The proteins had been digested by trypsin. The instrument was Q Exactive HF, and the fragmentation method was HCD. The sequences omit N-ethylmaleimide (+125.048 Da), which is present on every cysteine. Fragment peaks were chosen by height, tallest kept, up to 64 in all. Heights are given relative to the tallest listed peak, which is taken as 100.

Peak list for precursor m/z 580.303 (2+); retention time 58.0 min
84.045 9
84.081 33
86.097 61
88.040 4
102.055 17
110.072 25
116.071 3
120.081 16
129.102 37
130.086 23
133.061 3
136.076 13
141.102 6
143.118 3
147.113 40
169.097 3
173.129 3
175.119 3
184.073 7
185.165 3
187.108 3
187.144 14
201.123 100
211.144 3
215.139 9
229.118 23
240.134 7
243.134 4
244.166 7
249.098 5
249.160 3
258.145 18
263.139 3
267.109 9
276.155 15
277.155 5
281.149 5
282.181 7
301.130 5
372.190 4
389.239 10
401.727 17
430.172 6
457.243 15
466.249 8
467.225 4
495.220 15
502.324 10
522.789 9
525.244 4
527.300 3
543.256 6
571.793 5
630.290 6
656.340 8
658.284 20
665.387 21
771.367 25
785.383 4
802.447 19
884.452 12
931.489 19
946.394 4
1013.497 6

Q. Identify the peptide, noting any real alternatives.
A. DIEHYLLEK (0.99)

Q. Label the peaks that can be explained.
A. y1 +K = 147.113, y2 +E = 276.155, y3 +L = 389.239, y4 +L = 502.324, y5 +Y = 665.387, y6 +H = 802.447, y6²⁺ = 401.727, y7 +E = 931.489, y7²⁺ = 466.249, y8²⁺ +I = 522.789, b2 +DI = 229.118, b4 +EH = 495.220, b5 +Y = 658.284, b6 +L = 771.367, b7 +L = 884.452, b8 +E = 1013.497, y1-H2O = 129.102, y1-NH3 = 130.086, y2-H2O = 258.145, y7-H2O²⁺ = 457.243, a1 = 88.040, a2 = 201.123, a4 = 467.225, a5 = 630.290, prec-NH3²⁺ = 571.793, int(IE-CO) = 215.139, int(IE) = 243.134, int(EH-H2O) = 249.098, int(YL-CO) = 249.160, int(EH) = 267.109, int(YL) = 277.155, int(HY) = 301.130, int(EHY) = 430.172, int(HYLL) = 527.300, int(IEHY) = 543.256, E-H2O immonium = 84.045, K-NH3 immonium = 84.081, L/I immonium = 86.097, E immonium = 102.055, H immonium = 110.072, Y immonium = 136.076

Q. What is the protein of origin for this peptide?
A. Myosin-1 (myo-1, P02567), residues 260 to 268; number of other genes with the same peptide: 5.

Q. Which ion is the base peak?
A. m/z 201.123 corresponds to a2, i.e. the first 2 residues (DI), charge 1+, minus CO.

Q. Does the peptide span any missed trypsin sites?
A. None.

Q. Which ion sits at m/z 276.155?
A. Peak at m/z 276.155, assigned y2: the last 2 residues (EK), charge 1+.